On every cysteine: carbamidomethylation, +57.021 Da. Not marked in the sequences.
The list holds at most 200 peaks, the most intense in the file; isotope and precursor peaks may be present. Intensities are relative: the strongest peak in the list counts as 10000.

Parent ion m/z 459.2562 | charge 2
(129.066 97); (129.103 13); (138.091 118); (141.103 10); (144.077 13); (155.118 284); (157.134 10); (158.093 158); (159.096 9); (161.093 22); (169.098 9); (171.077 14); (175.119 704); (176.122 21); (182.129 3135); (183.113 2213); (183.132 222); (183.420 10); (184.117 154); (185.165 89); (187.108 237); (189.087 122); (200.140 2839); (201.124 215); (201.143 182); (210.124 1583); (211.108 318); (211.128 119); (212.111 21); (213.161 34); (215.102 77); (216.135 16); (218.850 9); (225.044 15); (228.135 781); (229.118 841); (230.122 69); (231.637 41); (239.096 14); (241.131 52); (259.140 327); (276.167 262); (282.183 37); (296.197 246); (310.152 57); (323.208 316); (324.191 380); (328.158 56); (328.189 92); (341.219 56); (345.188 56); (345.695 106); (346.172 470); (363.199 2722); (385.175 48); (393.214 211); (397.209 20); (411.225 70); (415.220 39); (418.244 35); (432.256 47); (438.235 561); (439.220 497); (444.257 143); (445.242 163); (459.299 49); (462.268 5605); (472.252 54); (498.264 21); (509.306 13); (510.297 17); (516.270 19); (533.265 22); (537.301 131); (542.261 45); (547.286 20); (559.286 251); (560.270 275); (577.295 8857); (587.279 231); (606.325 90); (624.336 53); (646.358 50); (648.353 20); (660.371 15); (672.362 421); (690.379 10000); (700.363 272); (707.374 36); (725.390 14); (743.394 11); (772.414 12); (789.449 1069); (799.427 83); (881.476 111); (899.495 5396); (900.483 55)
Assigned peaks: y1 +R 175.119, y2 +T 276.167, y3 +S 363.199, y4 +V 462.268, y4++ 231.637, y5 +D 577.295, y6 +I 690.379, y6++ 345.695, y7 +V 789.449, b2 +QV 228.135, b3 +I 341.219, b7 743.394, y1-NH3 158.093, y2-NH3 259.140, y3-H2O 345.188, y3-NH3 346.172, y4-H2O 444.257, y4-NH3 445.242, y5-H2O 559.286, y5-NH3 560.270, y6-H2O 672.362, y7-NH3 772.414, b2-H2O 210.124, b2-NH3 211.108, b3-H2O 323.208, b3-NH3 324.191, b4-H2O 438.235, b4-NH3 439.220, b5-H2O 537.301, b6-H2O 624.336, b7-H2O 725.390, a2 200.140, int ST-CO 161.093, int VS-H2O 169.098, int ST-H2O 171.077, int VI-CO 185.165, int VS 187.108, int ST 189.087, int ID-CO 201.124, int VI 213.161, int DV 215.102, int ID 229.118, int VID 328.189, int IDVS 415.220, y1-NH3 13C 159.096, y1 13C 176.122, a2 13C 201.143, b2-H2O 13C 211.128, b2-NH3 13C 212.111, int ID 13C 230.122
Suggested sequence: QVIDVSTR (confidence 0.99)
Chemical formula: C38H68N12O14; Mass error: +0.1 ppm; Matched intensity: 75%; Bond coverage: 7 of 7; Observed mass: 916.498 Da; Order taken from the database: none

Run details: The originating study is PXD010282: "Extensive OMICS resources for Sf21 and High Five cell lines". Species in the dataset: Spodoptera frugiperda and Trichoplusia ni. Recorded for this sample: strain: High Five; material: cells; extract: tryptic peptides, high pH reversed-phase prefractionated; method: MaxQuant Andromeda peak list, HCD FTMS. The digest was prepared with trypsin. The peak lists were processed by MaxQuant, which moves fragments of known charge to their 1+ m/z.